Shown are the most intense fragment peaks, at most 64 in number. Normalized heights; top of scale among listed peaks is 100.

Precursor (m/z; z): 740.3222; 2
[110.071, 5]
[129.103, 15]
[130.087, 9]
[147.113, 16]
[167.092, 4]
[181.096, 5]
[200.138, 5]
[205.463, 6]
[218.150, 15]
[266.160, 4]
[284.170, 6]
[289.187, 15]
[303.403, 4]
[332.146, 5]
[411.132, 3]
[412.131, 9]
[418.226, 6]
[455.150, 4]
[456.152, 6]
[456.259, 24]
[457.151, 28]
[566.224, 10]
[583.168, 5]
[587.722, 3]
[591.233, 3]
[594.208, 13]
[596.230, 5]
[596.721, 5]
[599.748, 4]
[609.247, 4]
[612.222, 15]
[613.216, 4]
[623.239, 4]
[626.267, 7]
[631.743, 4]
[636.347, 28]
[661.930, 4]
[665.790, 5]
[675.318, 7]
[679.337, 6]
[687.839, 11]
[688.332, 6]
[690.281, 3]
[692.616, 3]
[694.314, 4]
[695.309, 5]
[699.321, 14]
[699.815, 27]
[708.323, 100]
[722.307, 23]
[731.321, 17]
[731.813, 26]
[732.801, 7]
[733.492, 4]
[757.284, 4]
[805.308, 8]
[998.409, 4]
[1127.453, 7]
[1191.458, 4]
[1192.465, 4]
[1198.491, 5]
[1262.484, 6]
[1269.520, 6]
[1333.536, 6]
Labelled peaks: 147.113 y1 +K, 218.150 y2 +A, 289.187 y3 +A, 418.226 y4 +E, 675.318 y6 +QE, 690.281 b5, 805.308 b6 +D, 1191.458 b9 +QEE, 596.230 b9^2+, 1262.484 b10 +A, 631.743 b10^2+, 1333.536 b11 +A, 129.103 y1-H2O, 130.087 y1-NH3, 200.138 y2-H2O, 998.409 b8-CH4SO, 1127.453 b9-CH4SO, 587.722 b9-NH3^2+, 1198.491 b10-CH4SO, 623.239 b10-NH3^2+, 1269.520 b11-CH4SO, 708.323 p-CH4SO^2+, 731.321 p-H2O^2+, 731.813 p-NH3^2+, 1192.465 b9 isotope
Best hit: QM[+15.9949]REEDQEEAAK - firm, 99%
Calculated mass: 1478.6307 Da
Intensity explained: 47%
Organism: Homo sapiens
Measured neutral mass: 1478.630 Da
Stretches of unproven order: Q1-E5, Q7-E8

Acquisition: Species sampled: Homo sapiens. Proteins were proteolysed with trypsin. Data were collected with HCD fragmentation on Q Exactive HF.